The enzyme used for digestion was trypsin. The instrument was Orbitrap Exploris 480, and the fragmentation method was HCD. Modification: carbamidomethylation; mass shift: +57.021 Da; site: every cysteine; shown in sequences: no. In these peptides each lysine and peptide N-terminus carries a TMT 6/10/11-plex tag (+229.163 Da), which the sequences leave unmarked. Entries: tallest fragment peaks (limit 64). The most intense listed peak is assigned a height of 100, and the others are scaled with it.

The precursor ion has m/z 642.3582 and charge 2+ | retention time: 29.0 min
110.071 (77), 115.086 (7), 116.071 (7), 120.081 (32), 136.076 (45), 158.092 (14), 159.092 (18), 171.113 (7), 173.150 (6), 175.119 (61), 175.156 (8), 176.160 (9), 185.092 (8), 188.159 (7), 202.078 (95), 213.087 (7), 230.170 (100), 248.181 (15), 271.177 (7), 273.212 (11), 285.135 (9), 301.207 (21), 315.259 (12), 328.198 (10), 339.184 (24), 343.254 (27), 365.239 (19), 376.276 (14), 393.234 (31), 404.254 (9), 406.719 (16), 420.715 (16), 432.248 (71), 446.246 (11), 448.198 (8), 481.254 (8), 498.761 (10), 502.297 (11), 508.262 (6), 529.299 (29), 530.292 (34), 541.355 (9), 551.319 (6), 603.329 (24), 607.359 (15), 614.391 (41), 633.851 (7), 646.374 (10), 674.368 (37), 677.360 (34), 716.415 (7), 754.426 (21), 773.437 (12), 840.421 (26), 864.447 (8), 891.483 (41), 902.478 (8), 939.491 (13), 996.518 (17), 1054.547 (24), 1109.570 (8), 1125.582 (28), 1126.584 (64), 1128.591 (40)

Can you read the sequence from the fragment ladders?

Since the precursor at m/z 642.3582 has charge 2+, its neutral mass is 1282.702 Da.

The y series is read from the C-terminus and starts from water plus a proton (19.018):
y1 175.119: +156.101 = R
y? 607.359: +432.240 = unidentified residues
y? 754.426: +147.067 = F
y? 891.483: +137.057 = H
From the last y ion to the intact peptide (MH+): 392.23 = Y with the terminal +229.16

b-ion ladder, read starting at the N-terminus, from a single proton (1.007):
b1 393.234: +392.227 = Y with the terminal +229.16
b2 530.292: +137.058 = H
b3 677.360: +147.068 = F
b4 840.421: +163.061 = Y
b5 939.491: +99.070 = V
b6 996.518: +57.027 = G
(MH+ - H2O) less the final b ion: 269.18 = a gap (could be L/I + R, in either order)

Given the precursor mass, the b ion at 996.518 and the y ion at 175.119 break bonds that are 113.08 apart: L/I

Result: YHFYVGLR, 1282.703 Da (calculated). The ladders do not distinguish L from I.

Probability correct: 99%
Labelled peaks:
y1 +R: 175.119
y5: 607.359
y6 +F: 754.426
y7 +H: 891.483
y7^2: 446.246
b1 +Y: 393.234
b2 +H: 530.292
b3 +F: 677.360
b4 +Y: 840.421
b4^2: 420.715
b5 +V: 939.491
b6 +G: 996.518
b6^2: 498.761
y1-NH3: 158.092
y2-NH3: 271.177
y3-NH3: 328.198
a1: 365.239
a2: 502.297
precursor-NH3^2: 633.851
internal HFY: 448.198
immonium H: 110.071
immonium F: 120.081
immonium Y: 136.076
intact tag: 230.170